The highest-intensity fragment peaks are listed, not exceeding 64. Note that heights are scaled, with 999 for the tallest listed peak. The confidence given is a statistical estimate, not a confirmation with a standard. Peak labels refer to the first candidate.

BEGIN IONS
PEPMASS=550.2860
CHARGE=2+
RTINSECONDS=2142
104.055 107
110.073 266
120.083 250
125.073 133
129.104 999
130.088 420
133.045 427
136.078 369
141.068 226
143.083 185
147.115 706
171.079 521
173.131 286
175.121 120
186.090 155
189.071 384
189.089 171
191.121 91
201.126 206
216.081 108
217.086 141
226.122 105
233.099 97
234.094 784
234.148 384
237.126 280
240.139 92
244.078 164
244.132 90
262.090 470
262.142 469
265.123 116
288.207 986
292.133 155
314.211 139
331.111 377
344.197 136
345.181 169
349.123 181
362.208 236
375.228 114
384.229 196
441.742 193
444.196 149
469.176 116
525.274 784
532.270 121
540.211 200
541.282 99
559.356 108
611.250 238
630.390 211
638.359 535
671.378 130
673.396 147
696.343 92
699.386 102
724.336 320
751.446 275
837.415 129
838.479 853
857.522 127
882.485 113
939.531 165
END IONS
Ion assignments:
ion	m/z
y1-H2O	129.104
y1-NH3	130.088
a1	133.045
immonium Y	136.078
y1	147.115
internal TS-H2O	171.079
internal SL-CO	173.131
internal TS	189.089
internal SL	201.126
a2	234.094
y2	234.148
b2-H2O	244.078
b2	262.090
internal YQ	292.133
internal SLI	314.211
b3-H2O	331.111
y3-H2O	344.197
y3-NH3	345.181
b3	349.123
y3	362.208
b4-H2O	444.196
y4	525.274
precursor-H2O++	541.282
y5	638.359
y6	751.446
y7	838.479
y8	939.531
Top hit: C(+57.02)TSLIYQSK (99%)
Molecular formula: C47H78N12O16S; Calculated mass: 1098.5379 Da; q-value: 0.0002; Species: Carnobacterium maltaromaticum; Residues whose order the peaks leave open: none

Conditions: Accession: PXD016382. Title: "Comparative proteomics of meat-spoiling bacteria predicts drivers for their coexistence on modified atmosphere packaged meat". The sample: material: bacterial cells; medium: meat simulation medium; time: exponential growth phase. Cleavage enzyme: trypsin. The spectra come from Q Exactive HF-X, and fragmentation was by HCD.